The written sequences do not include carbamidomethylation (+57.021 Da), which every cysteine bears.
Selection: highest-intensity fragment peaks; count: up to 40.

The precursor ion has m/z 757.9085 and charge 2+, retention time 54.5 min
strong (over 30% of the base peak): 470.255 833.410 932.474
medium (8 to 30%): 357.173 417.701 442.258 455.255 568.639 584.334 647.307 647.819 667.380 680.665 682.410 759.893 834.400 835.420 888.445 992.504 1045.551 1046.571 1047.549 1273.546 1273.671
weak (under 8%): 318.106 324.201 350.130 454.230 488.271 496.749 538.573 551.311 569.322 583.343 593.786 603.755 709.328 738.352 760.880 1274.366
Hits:
  IQDIIVPTMDTIR (very likely, 90%)
Formula: C66H115N17O21S
Monoisotopic mass: 1513.8174 Da
Mass error: -9.9 ppm
Intensity explained: 45%
Cleavages seen: 5 of 12
Order not shown by the fragments: I1-Q2, P7-R13
Fragment ions: y7+ at 833.410 | y8+ at 932.474 | y9+ at 1045.551 | y11+ at 1273.671 | b3+ at 357.173 | b4+ at 470.255 | b5+ at 583.343 | b6+ at 682.410

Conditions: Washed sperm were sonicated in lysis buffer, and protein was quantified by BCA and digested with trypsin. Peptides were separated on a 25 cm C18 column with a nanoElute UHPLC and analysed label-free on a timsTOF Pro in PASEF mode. Sample details: organism: Macaca fascicularis; material: sperm. Digestion was done with trypsin. Note that the instrument was timsTOF Pro.